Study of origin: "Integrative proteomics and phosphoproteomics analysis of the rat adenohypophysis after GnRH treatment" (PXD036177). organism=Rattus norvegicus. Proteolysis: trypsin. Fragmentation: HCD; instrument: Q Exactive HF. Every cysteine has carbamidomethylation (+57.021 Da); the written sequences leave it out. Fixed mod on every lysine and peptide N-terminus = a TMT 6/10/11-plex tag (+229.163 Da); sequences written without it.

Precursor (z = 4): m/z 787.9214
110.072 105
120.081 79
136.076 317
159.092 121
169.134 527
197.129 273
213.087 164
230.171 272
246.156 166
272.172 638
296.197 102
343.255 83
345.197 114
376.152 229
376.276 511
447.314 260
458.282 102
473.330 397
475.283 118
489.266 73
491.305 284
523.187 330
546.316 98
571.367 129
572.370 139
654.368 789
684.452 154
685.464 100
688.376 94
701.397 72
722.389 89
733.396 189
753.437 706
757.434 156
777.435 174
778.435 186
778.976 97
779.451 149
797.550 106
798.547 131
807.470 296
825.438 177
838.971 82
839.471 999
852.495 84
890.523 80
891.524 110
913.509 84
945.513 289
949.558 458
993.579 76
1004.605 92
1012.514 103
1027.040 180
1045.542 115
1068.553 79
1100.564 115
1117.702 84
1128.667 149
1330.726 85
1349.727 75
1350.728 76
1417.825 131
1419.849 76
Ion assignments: y1 +K at 376.276 | y2 +D at 491.305 | y2 2+ at 246.156 | y3 +Y at 654.368 | y4 +V at 753.437 | y5 +V at 852.495 | y6 +P at 949.558 | y6 2+ at 475.283 | b5 2+ at 546.316 | b8 2+ +PNY at 733.396 | b10 2+ +IV at 839.471 | b12 2+ +PD at 945.513 | b13 2+ +Y at 1027.040 | b14 2+ +M(ox) at 1100.564 | VP-CO internal at 169.134 | VP internal at 197.129 | PD internal at 213.087 | PVV internal at 296.197 | PDY internal at 376.152 | PDYM(ox) internal at 523.187 | Imm-Y at 136.076 | tag ion at 230.171
Best hit: M(ox)DLEKPNYIVPDYM(ox)PVVYDK - almost certain
Modified residues: oxidation on M1 and oxidation on M14 | Formula: C136[13C]12H229N26[15N]3O41S2 | Error: +2.7 ppm | Bond coverage: 11 of 19 | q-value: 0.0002 | Measured neutral mass: 3147.656 Da | Order taken from the database: M1-K5, P6-Y8, I9-V10, P11-D12